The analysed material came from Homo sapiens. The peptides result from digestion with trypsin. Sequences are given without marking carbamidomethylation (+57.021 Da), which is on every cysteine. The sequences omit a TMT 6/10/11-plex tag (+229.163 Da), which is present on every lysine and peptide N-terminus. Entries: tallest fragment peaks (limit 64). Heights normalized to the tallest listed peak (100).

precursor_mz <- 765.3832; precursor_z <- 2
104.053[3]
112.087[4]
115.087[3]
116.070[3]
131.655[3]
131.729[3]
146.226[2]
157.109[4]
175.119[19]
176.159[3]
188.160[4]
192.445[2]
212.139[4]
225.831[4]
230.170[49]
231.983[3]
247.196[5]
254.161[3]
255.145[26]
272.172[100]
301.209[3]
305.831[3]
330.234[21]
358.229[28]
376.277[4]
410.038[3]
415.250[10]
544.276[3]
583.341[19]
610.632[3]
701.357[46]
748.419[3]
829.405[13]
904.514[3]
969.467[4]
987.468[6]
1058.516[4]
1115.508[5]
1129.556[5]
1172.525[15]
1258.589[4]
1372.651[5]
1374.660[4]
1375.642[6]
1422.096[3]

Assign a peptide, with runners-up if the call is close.
* QGPAMDGTAAEPR (99%)

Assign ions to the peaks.
immonium M	104.053
immonium R-NH3	112.087
y1-H2O	157.109
y1	175.119
cleaved tag	230.170
y2-H2O	254.161
y2-NH3	255.145
y2	272.172
a1	330.234
b1	358.229
b2	415.250
b4	583.341
y7	701.357
b6	829.405
b8-H2O	969.467
b8	987.468
b9	1058.516
y11	1115.508
b10	1129.556
y12	1172.525
b11	1258.589

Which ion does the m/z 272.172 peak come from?
m/z: 272.172 | Ion: y2 | Description: the last 2 residues (PR), charge 1+

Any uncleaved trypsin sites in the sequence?
None.

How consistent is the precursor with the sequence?
Computed m/z 765.3826, giving +0.8 ppm error.